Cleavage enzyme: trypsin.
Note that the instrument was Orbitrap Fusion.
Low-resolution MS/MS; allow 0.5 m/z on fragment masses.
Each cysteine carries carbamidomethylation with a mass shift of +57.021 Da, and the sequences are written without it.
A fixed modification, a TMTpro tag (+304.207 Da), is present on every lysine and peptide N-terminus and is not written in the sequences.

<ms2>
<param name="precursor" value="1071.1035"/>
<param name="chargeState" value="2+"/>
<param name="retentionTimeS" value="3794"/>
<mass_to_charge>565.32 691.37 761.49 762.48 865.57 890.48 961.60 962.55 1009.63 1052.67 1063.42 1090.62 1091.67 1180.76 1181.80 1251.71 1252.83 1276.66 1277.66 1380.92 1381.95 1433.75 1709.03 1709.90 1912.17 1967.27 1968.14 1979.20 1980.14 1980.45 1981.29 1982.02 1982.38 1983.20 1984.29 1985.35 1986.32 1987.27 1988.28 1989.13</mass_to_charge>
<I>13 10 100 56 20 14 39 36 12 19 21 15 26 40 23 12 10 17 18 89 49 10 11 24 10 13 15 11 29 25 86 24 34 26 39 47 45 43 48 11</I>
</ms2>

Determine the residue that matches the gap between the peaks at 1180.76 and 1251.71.
The residue mass of alanine (A) is 71.04, which matches the gap of 70.95.

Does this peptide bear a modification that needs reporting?
No, there is none to report.

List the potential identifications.
1) QKWEAEPVYVQR (confidence 0.99)

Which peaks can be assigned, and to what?
| m/z | ion |
|---|---|
| 565.32 | y4 |
| 761.49 | y6 |
| 762.48 | y6 isotope |
| 865.57 | b2 |
| 890.48 | y7 |
| 961.60 | y8 |
| 1090.62 | y9 |
| 1180.76 | b4 |
| 1181.80 | b4 isotope |
| 1251.71 | b5 |
| 1252.83 | b5 isotope |
| 1276.66 | y10 |
| 1380.92 | b6 |
| 1381.95 | b6 isotope |
| 1709.03 | y11 |
| 1967.27 | b11 |
| 1968.14 | b11 isotope |

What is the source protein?
Zinc-alpha-2-glycoprotein (AZGP1, F6YWS9), residues 166 to 177 (not unique: other genes encoding it, 1).

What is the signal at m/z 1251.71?
The ion at m/z 1251.71 is b5, corresponding to the first 5 residues (QKWEA), charge 1+.

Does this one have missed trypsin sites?
1, after K2.

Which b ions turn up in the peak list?
b2, b4, b5, b6 and b11.